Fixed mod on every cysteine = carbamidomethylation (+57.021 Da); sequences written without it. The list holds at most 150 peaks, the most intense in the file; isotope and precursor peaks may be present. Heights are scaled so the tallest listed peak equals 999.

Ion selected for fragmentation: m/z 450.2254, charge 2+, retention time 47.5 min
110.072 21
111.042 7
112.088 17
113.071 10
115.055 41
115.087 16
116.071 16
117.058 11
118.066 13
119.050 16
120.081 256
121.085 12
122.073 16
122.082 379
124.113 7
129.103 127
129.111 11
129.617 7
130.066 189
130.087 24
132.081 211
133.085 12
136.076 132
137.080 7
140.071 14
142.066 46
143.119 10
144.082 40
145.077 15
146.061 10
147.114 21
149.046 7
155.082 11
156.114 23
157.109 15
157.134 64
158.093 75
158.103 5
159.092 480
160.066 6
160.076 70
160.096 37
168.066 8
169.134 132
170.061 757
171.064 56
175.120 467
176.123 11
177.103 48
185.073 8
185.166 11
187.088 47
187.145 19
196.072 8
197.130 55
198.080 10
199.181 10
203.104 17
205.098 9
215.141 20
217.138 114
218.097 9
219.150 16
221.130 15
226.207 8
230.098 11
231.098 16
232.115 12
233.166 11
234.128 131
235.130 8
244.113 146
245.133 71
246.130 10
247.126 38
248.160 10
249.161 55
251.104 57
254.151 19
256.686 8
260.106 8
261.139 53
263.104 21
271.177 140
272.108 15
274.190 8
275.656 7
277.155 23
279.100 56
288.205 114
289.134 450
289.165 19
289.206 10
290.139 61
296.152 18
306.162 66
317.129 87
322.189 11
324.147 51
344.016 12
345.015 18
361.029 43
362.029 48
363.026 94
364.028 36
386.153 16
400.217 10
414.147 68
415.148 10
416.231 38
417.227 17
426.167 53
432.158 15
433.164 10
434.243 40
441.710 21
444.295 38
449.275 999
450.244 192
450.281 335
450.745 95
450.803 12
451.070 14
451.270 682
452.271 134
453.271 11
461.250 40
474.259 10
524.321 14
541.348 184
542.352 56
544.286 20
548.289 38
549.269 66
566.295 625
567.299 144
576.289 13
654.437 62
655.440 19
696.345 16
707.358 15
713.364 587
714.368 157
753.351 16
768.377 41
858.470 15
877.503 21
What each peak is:
Imm-R-NH3: 112.088
Imm-F: 120.081
Imm-F 13C: 121.085
Imm-Y: 136.076
Imm-Y 13C: 137.080
y1-H2O: 157.109
y1-NH3: 158.093
Imm-W: 159.092
Imm-W 13C: 160.096
y1: 175.120
y1 13C: 176.123
y2-NH3: 271.177
y2: 288.205
y2 13C: 289.206
a2: 306.162
internal FDY: 426.167
y3-NH3: 434.243
prec-NH3++: 441.710
y4-H2O: 548.289
y4-NH3: 549.269
y4: 566.295
y4 13C: 567.299
y5-NH3: 696.345
y5: 713.364
y5 13C: 714.368
Proposed sequence: WFDYLR (good)
Chemical formula: C45H58N10O10
Calculated monoisotopic mass: 898.4337 Da
Precursor mass error: +2.8 ppm
Bonds covered: 4 of 5
Precursor neutral mass: 898.436 Da

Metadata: The origin of the sample is Homo sapiens. Enzymatic digestion was performed using trypsin. Ion dissociation was performed by HCD.